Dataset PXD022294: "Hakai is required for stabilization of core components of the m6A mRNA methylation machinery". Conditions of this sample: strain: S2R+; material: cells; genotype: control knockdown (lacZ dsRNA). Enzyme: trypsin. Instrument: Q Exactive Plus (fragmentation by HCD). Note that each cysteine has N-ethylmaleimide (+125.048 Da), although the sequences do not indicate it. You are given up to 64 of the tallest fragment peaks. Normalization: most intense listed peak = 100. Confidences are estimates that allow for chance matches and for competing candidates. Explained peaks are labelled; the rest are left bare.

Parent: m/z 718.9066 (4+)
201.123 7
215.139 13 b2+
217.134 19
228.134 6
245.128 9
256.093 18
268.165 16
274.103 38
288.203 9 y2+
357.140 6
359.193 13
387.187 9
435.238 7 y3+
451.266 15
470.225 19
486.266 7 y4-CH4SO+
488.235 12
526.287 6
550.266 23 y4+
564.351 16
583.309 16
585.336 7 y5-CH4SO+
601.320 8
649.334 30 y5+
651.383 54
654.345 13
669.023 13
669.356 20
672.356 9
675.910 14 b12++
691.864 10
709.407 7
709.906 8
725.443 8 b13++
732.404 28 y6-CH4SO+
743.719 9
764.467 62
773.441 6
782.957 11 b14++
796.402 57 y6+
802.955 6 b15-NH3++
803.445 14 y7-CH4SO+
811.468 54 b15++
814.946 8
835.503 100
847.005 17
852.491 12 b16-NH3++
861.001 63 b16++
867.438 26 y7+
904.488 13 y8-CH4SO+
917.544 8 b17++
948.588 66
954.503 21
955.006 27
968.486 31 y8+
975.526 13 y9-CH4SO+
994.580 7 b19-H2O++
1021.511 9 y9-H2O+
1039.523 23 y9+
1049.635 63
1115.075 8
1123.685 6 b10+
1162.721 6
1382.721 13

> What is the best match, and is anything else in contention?
#1 ITTNKKPNLILNVDGVIATAFVDM[+15.9949]LR, almost certain, 99%

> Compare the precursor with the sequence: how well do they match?
From the calculated m/z, 718.9046, an error of +2.8 ppm follows.

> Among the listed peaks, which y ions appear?
y2, y3, y4, y5, y6, y7, y8 and y9.